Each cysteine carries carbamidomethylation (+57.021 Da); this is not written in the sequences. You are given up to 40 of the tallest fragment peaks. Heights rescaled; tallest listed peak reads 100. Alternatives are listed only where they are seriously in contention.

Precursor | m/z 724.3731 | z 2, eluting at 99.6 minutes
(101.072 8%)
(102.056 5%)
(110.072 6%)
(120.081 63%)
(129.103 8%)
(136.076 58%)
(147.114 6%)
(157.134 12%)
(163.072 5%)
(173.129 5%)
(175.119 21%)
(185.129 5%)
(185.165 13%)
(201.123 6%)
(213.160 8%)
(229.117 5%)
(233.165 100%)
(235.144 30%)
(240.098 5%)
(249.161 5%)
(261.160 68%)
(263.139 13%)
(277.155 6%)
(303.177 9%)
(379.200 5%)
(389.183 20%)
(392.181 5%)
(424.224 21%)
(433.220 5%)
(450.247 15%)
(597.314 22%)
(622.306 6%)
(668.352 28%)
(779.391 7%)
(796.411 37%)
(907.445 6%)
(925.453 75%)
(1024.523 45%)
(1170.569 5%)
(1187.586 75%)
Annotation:
y1 +R: 175.119
y2 +Q: 303.177
y3 +F: 450.247
y4 +F: 597.314
y5 +A: 668.352
y6 +Q: 796.411
y7 +E: 925.453
y8 +V: 1024.523
y9 +Y: 1187.586
b2 +FI: 261.160
b3 +Y: 424.224
y3-NH3: 433.220
y6-NH3: 779.391
y7-H2O: 907.445
y9-NH3: 1170.569
a2: 233.165
int(VE-CO): 201.123
int(VE): 229.117
int(YV-CO): 235.144
int(IY-CO): 249.161
int(YV): 263.139
int(IY): 277.155
int(YVE): 392.181
Q immonium: 101.072
E immonium: 102.056
F immonium: 120.081
Y immonium: 136.076
Plausible peptides:
- FIYVEQAFFQR - 0.99
Theoretical neutral mass: 1446.7296 Da
Precursor error: +1.4 ppm
Backbone bonds with an ion: 9 of 10
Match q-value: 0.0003
Protein match: Alpha-mannosidase (RchiOBHm_Chr7g0188771, A0A2P6P4J9)
Position in protein: 91-101
Residues the ladder does not order: F1-I2

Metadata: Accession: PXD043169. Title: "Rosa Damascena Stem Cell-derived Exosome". The material is from Rosa x damascena. Proteomic profiling of exosomes derived from Rosa damascena stem cells. Exosome proteins were separated by SDS-PAGE and the gel was cut into molecular-weight fractions that were digested and analysed by LC-MS/MS. Experimental condition: material: stem cell-derived exosome; extract: SDS-PAGE in-gel tryptic digest. The digesting enzyme was trypsin. Instrument | Q Exactive.